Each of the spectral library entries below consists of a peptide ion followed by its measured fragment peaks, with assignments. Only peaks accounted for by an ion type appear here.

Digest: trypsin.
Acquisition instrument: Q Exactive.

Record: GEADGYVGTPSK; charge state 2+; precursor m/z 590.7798
84.045 11.9 imm(E-H2O)
84.081 12.7 imm(K-NH3)
129.102 37.0 y1-H2O
136.076 45.7 imm(Y)
147.113 21.1 y1
157.097 74.0 internal VG
159.076 77.1 a2
187.071 100.0 b2
331.197 70.8 y3
489.265 18.0 y5
588.337 28.4 y6
923.448 13.6 y9
994.490 14.3 y10
Estimated confidence: firm

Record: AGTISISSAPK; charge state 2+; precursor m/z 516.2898
212.104 25.6 b3-H2O
226.155 23.1 y2-H2O
230.114 26.7 b3
244.166 79.9 y2
297.193 37.6 y3-H2O
315.205 18.5 y3
325.187 6.0 b4-H2O
489.270 31.2 y5
602.355 21.2 y6
689.383 100.0 y7
802.468 11.1 y8
903.509 6.6 y9
Estimated confidence: firm